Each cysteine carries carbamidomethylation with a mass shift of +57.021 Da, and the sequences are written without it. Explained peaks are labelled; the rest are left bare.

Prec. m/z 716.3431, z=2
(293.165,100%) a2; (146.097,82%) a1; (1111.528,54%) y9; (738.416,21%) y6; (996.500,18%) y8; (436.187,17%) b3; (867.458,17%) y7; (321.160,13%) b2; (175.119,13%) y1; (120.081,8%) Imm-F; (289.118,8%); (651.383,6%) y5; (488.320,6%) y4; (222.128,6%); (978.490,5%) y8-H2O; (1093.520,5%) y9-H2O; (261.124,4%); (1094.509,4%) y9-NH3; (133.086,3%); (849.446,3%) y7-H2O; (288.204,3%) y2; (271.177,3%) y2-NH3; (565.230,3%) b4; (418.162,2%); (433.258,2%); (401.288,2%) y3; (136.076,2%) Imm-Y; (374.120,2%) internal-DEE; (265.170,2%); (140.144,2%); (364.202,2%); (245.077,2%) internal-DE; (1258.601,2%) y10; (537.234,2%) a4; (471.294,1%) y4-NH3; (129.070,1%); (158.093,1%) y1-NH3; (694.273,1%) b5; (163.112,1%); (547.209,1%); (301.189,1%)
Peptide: (+26)-FFDEESYSLLR, probability 80%
Precursor neutral mass: 1430.672 Da

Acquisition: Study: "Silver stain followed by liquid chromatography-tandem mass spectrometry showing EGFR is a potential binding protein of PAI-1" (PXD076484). The sample was taken from Homo sapiens. Sample conditions: strain: Panc-1; material: pancreatic ductal adenocarcinoma cells; treatment: pull-down with bait Flag-PAI-1; extract: anti-Flag immunoprecipitate. The peptides result from digestion with trypsin. How were the spectra acquired? On Q Exactive Plus, using HCD.